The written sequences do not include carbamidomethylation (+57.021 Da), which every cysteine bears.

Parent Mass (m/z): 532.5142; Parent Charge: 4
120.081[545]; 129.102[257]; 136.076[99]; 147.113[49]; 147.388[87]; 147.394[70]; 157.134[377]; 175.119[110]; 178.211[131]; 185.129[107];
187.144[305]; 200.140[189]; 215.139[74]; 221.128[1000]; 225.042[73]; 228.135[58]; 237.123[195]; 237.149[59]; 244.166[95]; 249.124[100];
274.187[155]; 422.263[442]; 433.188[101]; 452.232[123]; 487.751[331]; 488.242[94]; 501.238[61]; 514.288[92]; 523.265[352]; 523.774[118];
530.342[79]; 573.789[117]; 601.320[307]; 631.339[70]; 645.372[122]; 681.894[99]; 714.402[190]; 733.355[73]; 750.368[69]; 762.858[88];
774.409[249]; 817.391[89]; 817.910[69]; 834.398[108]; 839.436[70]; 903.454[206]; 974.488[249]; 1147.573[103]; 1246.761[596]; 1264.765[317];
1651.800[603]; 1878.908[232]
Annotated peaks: {"147.113": "y1 +K", "530.342": "y4 +QVR", "645.372": "y5 +D", "774.409": "y6 +E", "903.454": "y7 +E", "452.232": "y7(2+)", "974.488": "y8 +A", "487.751": "y8(2+)", "523.265": "y9(2+) +A", "573.789": "y10(2+) +T", "1651.800": "y14", "1878.908": "y16 +NI", "249.124": "b2 +TF", "834.398": "b7", "129.102": "y1-H2O", "817.391": "y14-H2O(2+)", "221.128": "a2", "200.140": "NI-CO internal", "228.135": "NI internal", "120.081": "imm. F"}
Proposed sequence: TFNIKN[+0.9840]DFTAAEEDQVRK
Posterior probability: 50%
Close rivals: TFN[+0.9840]IKNDFTAAEEDQVRK 45%
Protein match: S-phase kinase-associated protein 1 (LOC118263681, S4WXF0)
Precursor neutral mass: 2126.028 Da

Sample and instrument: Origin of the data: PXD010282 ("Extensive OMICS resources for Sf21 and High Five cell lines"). The study's record names Spodoptera frugiperda and Trichoplusia ni. Conditions of this sample: strain: High Five; material: cells; extract: tryptic peptides, high pH reversed-phase prefractionated; method: MaxQuant Andromeda peak list, HCD FTMS. The proteins were cleaved with trypsin. Fragment m/z values are singly charged equivalents where a charge could be assigned, and as recorded otherwise.